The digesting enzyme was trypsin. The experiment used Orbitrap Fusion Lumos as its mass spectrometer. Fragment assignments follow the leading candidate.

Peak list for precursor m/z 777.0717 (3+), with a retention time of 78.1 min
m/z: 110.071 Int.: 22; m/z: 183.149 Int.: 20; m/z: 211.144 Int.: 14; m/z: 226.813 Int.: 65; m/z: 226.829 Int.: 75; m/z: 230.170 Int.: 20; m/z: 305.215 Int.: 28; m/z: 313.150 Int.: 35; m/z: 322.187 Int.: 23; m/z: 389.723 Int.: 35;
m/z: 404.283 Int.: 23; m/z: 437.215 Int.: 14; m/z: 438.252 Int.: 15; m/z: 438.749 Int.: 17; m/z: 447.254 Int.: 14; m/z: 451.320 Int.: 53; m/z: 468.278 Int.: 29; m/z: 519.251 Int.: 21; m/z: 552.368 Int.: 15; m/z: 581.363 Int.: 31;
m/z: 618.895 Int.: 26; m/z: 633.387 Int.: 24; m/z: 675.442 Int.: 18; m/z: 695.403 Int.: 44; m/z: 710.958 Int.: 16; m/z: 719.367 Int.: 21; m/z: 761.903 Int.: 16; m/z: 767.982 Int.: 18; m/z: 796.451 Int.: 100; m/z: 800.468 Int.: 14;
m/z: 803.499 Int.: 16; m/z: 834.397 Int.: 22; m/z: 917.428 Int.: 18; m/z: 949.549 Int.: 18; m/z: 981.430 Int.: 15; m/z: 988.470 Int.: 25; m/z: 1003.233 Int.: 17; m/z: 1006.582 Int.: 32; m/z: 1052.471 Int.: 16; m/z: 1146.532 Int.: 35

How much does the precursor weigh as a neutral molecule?
Computed: 2328.193 Da. Method: (m/z − 1.00728) × 3.

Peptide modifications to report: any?
Yes, the peptide carries a TMTpro tag on the N-terminus and oxidation on M11.

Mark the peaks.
{"b4": 796.451, "b3": 695.403, "y11-CH4SO": 1146.532, "internal-NTP": 313.150, "b6": 1006.582, "b2": 581.363, "b1": 468.278, "intact tag": 305.215, "y9-CH4SO": 988.470, "y7": 834.397, "y4": 519.251, "y6": 719.367, "y8-CH4SO": 917.428, "y9": 1052.471, "y8": 981.430}

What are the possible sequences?
[TMTpro]-YLNTPIISAAM[Oxidation]DTVTENR, probability 99%

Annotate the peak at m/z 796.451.
The peak at m/z 796.451 is the ion b4, which here means the first 4 residues (YLNT), charge 1+.

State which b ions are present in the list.
b1, b2, b3, b4 and b6.